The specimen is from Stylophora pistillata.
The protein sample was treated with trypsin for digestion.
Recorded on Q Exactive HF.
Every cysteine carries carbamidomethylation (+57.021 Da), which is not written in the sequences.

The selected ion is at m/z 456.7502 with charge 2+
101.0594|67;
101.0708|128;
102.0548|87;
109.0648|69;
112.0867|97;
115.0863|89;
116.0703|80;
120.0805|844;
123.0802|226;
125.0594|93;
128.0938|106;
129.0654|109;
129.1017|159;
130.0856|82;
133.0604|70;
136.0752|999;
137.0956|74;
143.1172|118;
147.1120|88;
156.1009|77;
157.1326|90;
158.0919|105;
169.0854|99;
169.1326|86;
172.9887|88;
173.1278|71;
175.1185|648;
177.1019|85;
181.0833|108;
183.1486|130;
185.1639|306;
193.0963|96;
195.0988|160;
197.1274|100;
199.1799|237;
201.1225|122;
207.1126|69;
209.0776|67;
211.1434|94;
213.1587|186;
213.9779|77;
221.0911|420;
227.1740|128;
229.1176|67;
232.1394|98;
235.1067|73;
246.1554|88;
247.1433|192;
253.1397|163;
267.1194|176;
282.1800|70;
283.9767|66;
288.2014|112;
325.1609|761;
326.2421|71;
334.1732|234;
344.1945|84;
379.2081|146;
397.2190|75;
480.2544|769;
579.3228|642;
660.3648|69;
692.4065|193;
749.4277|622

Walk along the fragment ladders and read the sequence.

The precursor sits at m/z 456.7502 with charge 2+, so the neutral mass is 911.486 Da.

y ions in order from the C-terminus, measured from water plus a proton (19.018):
y1 175.1185: +156.1007 = R
y2 232.1394: +57.0209 = G
y3 379.2081: +147.0687 = F
y4 480.2544: +101.0463 = T
y5 579.3228: +99.0684 = V
y6 692.4065: +113.0837 = L/I
y7 749.4277: +57.0212 = G
MH+ minus the last y ion: 163.07 = Y

The b series goes from the N-terminus, and its starting value is a proton (1.007):
b2 221.0911: +220.0838 = a gap, perhaps G + Y
b3 334.1732: +113.0821 = L/I

The match is YGLVTFGR (calculated mass 911.487 Da). The steps do not tell L from I, so the letters chosen there are not shown by the ladders.

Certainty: very high
Interpreted peaks:
ion	m/z
Imm-R-NH3	112.0867
Imm-F	120.0805
Imm-Y	136.0752
y(1)-NH3	158.0919
int VT-CO	173.1278
y(1)	175.1185
int LV-CO	185.1639
a(2)	193.0963
int VT	201.1225
int LV	213.1587
b(2)	221.0911
y(2)	232.1394
b(3)	334.1732
y(3)	379.2081
y(4)	480.2544
y(5)	579.3228
y(6)	692.4065
y(7)	749.4277